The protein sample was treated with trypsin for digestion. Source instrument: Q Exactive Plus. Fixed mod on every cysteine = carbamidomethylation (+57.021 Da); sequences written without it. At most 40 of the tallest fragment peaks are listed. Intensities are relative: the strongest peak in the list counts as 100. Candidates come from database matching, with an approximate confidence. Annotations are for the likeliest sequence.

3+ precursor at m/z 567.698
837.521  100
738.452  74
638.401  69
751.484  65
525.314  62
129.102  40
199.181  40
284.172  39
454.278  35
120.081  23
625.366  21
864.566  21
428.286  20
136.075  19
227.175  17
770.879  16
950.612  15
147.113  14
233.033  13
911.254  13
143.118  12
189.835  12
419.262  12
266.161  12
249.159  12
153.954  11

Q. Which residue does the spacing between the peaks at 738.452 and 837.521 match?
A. Gap of 99.069 observed, consistent with residue mass 99.068 for valine (V).

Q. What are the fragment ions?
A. {"147.113": "y1", "284.172": "y2", "454.278": "y4", "525.314": "y5", "638.401": "y6", "751.484": "y7", "864.566": "y8", "249.159": "b5²⁺", "625.366": "b7", "738.452": "b8", "837.521": "b9", "419.262": "b9²⁺", "950.612": "b10", "129.102": "y1-H2O", "266.161": "y2-H2O", "199.181": "IL-CO internal", "227.175": "IL internal"}

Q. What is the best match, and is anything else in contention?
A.
1. ASLKPGAIVILLAGLHK (0.99)

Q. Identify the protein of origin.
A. Large ribosomal subunit protein eL6 (NEZAVI_LOCUS12975, A0A9P0HM39), residues 118 to 134.

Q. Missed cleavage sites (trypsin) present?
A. None were missed.

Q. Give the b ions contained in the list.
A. b5, b7, b8, b9 and b10.